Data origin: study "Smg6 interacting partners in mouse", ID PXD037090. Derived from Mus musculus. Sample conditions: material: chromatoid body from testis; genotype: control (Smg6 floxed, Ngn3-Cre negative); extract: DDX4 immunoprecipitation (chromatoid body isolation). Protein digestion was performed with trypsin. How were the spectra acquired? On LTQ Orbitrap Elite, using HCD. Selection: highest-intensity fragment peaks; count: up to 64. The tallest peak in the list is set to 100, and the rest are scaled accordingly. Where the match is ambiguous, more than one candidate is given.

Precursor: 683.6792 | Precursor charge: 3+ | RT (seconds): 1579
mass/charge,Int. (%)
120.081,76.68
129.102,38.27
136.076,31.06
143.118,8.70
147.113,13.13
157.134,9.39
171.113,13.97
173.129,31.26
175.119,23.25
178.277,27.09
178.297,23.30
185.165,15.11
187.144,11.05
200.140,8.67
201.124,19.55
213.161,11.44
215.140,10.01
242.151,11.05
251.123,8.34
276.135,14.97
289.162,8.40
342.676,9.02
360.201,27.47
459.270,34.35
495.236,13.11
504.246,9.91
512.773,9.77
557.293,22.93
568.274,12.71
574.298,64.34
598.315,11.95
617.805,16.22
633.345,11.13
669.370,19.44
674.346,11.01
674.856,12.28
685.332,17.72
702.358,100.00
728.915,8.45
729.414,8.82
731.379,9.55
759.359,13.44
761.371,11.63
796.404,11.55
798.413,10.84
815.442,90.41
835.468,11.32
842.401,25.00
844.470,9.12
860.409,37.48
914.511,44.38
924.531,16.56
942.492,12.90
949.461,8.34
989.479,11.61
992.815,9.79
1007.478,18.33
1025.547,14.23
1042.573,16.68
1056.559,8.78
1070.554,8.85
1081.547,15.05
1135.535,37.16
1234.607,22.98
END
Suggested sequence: DAKLESDTFQVLQDVANR
Conf.: 99%
Modified residues: none | Theoretical neutral mass: 2048.0174 Da | Precursor error: -0.8 ppm | Intensity explained: 67% | Backbone bonds with an ion: 12 of 17
Fragment assignments:
175.119 y(1)
289.162 y(2)
360.201 y(3)
459.270 y(4)
574.298 y(5)
702.358 y(6)
815.442 y(7)
914.511 y(8)
1042.573 y(9)
557.293 b(5)
759.359 b(7)
860.409 b(8)
1007.478 b(9)
504.246 b(9)++
1135.535 b(10)
568.274 b(10)++
1234.607 b(11)
617.805 b(11)++
674.346 b(12)++
685.332 y(6)-NH3
342.676 y(6)-H2O++
798.413 y(7)-NH3
1025.547 y(9)-NH3
842.401 b(8)-H2O
989.479 b(9)-H2O
495.236 b(9)-H2O++
143.118 int(VA-CO)
171.113 int(VA)
185.165 int(VL-CO)
200.140 int(AK)
213.161 int(VL)
242.151 int(LQ)
276.135 int(FQ)
120.081 imm. F